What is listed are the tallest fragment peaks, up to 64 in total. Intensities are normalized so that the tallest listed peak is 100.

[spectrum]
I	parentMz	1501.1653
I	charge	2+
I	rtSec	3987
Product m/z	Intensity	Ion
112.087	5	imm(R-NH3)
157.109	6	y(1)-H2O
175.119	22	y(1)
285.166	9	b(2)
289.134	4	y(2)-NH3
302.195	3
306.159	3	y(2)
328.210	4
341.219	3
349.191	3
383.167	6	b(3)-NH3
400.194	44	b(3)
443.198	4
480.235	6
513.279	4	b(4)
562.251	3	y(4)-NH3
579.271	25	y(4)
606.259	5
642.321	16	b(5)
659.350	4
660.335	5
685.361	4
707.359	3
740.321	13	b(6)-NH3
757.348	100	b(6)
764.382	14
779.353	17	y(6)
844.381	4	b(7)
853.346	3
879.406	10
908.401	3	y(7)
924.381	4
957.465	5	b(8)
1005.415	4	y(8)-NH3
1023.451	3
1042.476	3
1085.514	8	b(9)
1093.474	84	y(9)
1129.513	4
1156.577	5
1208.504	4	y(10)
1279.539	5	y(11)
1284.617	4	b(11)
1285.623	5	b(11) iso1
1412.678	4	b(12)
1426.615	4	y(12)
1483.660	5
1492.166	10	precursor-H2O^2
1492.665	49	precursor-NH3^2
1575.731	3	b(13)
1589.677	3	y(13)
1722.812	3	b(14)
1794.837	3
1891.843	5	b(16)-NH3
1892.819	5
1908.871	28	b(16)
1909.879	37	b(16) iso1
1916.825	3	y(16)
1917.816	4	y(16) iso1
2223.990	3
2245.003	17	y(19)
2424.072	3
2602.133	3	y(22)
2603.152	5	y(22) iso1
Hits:
- RQDLEDSLQAQQYFADANEAESWMR, probability 99%
Elemental formula: C127H189N37O46S; Theoretical neutral mass: 3000.3308 Da; Matched intensity: 84%; Backbone bonds with an ion: 19 of 24; From protein: Spectrin alpha chain, non-erythrocytic 1 (SPTAN1, G1T346); Location: 926-950; Species: Oryctolagus cuniculus

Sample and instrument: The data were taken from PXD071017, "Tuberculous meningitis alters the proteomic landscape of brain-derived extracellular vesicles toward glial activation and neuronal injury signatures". This sample is of Oryctolagus cuniculus origin. Brain tissue EVs isolated by differential centrifugation and size exclusion chromatography; SDS solubilization, trypsin/LysC digestion, C18 desalting; nanoLC-MS/MS on Orbitrap Exploris 240, 110 min gradient, label-free. Sample details: material: brain-derived extracellular vesicles. The enzyme used for digestion was trypsin. For these measurements the instrument was Orbitrap Exploris 240.